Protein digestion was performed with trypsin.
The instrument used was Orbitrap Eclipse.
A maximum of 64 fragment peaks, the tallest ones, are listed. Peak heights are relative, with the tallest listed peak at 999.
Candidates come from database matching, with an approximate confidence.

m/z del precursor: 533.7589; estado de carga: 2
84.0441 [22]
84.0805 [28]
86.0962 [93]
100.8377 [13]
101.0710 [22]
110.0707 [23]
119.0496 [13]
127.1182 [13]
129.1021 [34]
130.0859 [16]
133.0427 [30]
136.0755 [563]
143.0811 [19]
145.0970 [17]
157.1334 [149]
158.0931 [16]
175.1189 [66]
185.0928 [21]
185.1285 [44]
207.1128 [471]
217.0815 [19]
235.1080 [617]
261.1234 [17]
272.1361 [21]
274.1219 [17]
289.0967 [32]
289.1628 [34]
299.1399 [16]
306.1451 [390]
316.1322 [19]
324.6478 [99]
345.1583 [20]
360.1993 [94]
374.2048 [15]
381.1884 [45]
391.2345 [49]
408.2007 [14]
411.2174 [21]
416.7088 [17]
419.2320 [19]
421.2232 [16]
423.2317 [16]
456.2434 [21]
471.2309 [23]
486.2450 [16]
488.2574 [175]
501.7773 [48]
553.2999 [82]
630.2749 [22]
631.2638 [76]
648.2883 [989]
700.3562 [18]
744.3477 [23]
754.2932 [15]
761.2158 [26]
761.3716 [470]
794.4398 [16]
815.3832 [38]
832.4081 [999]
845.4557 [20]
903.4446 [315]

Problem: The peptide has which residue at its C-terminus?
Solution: R, that is, arginine.

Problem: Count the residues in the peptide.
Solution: The peptide is 9 residues long.

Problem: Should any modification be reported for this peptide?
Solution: Yes. To report: carbamidomethylation on C5.

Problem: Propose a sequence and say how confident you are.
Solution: YAAIC(+57.02)QANR
Estimated confidence: almost certain
Alternatives: none found

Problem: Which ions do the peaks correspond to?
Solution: 84.0441 immonium Q-NH3, 86.0962 immonium L/I, 101.0710 immonium Q, 133.0427 immonium C(cam), 136.0755 immonium Y, 143.0811 int. AA, 157.1334 int. AI-CO, 158.0931 y1-NH3, 175.1189 y1, 185.1285 int. AI, 207.1128 a2, 235.1080 b2, 272.1361 y2-NH3, 274.1219 int. IC(+57.02), 289.0967 int. C(+57.02)Q, 289.1628 y2, 306.1451 b3, 316.1322 y5-NH3++, 324.6478 y5++, 345.1583 int. AIC(+57.02), 360.1993 y3, 381.1884 y6++, 391.2345 a4, 416.7088 y7++, 419.2320 b4, 471.2309 y4-NH3, 488.2574 y4, 631.2638 y5-NH3, 648.2883 y5, 744.3477 y6-NH3, 761.3716 y6, 815.3832 y7-NH3, 832.4081 y7, 903.4446 y8

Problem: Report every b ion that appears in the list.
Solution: b2, b3 and b4.

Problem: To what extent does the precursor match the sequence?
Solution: A theoretical m/z of 533.7586 puts the error at +0.6 ppm.

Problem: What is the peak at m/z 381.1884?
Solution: Ion y6++ is the peak at m/z 381.1884: the last 6 residues (ICQANR), charge 2+.